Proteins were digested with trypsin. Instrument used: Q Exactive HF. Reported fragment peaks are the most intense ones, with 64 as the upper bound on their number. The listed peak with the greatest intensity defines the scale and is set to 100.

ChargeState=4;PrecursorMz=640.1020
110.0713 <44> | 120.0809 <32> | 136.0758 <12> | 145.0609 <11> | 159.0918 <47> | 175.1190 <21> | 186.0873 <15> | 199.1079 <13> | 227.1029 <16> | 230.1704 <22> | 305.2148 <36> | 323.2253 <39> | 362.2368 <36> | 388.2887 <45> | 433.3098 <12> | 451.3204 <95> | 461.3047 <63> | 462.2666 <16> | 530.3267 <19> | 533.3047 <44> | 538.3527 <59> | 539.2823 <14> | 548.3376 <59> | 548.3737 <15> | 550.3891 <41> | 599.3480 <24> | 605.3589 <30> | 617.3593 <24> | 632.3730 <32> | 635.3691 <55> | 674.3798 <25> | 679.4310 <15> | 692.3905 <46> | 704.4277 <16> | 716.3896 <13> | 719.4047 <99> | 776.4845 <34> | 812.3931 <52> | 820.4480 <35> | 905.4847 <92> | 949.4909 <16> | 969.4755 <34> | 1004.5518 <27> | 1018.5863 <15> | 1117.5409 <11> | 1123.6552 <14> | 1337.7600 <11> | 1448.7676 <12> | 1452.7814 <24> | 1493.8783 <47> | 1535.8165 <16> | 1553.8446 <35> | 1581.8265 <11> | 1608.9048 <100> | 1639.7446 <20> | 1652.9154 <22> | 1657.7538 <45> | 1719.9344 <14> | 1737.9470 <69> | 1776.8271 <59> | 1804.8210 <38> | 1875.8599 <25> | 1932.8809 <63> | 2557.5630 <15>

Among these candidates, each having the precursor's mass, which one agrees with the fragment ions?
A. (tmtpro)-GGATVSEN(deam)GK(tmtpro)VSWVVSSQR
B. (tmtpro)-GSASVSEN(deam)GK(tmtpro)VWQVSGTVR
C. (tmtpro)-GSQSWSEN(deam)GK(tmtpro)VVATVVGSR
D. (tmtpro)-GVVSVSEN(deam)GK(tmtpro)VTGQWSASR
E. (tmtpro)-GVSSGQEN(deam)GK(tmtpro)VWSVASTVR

The answer is E, (tmtpro)-GVSSGQEN(deam)GK(tmtpro)VWSVASTVR. Compare the matched b and y ions: 2 for A, 2 for B, 2 for C, 3 for D and 19 for E.

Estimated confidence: almost certain, 98%
What each peak is: internal-SG (145.0609) | Imm-W (159.0918) | y(1) (175.1190) | internal-GQ (186.0873) | tag ion (305.2148) | b(1) (362.2368) | a(2) (433.3098) | b(2) (461.3047) | y(4) (462.2666) | b(3)-H2O (530.3267) | y(5) (533.3047) | b(3) (548.3376) | internal-N(deam)GK(tmtpro) (605.3589) | b(4)-H2O (617.3593) | y(6) (632.3730) | b(4) (635.3691) | b(5)-H2O (674.3798) | b(5) (692.3905) | internal-N(deam)GK(tmtpro)V (704.4277) | y(7) (719.4047) | b(6) (820.4480) | y(8) (905.4847) | b(7) (949.4909) | y(9) (1004.5518) | y(11) (1493.8783) | b(10) (1553.8446) | y(12) (1608.9048) | b(11) (1652.9154) | y(13)-H2O (1719.9344) | y(13) (1737.9470)